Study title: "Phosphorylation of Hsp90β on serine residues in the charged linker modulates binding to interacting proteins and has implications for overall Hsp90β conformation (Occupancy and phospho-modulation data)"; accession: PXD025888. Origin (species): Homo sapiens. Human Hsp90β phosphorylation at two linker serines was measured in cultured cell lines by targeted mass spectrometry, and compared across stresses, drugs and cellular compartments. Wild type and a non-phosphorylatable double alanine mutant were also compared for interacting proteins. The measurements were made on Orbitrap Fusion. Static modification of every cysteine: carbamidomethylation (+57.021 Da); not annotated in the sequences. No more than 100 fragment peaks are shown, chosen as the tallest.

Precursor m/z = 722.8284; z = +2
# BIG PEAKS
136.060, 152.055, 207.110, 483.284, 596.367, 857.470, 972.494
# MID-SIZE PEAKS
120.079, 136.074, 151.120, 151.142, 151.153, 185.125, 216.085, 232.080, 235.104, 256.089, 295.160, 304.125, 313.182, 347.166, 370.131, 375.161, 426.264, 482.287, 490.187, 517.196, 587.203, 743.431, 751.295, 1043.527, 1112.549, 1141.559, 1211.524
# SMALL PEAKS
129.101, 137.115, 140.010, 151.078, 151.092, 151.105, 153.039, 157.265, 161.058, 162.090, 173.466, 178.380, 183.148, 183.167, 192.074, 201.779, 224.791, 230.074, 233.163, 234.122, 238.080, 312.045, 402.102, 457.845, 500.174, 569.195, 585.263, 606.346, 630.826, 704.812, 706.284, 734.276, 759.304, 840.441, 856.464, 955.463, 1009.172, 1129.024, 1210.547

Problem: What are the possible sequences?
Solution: SFS(ph)ADNFIGIQR(+10)
Posterior probability: 99%
Other candidates: -

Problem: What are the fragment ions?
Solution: 120.079: imm F | 185.125: y(1) | 207.110: a(2) | 230.074: DN internal | 235.104: b(2) | 304.125: b(3)-H3PO4 | 313.182: y(2) | 375.161: b(4)-H3PO4 | 402.102: b(3) | 426.264: y(3) | 483.284: y(4) | 490.187: b(5)-H3PO4 | 596.367: y(5) | 743.431: y(6) | 751.295: b(7)-H3PO4 | 840.441: y(7)-NH3 | 857.470: y(7) | 955.463: y(8)-NH3 | 972.494: y(8) | 1043.527: y(9) | 1112.549: y(10)-H3PO4

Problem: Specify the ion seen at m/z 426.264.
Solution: For m/z 426.264, the assignment is y(3): the last 3 residues (IQR), charge 1+.

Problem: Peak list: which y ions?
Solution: y1, y2, y3, y4, y5, y6, y7, y8 and y9.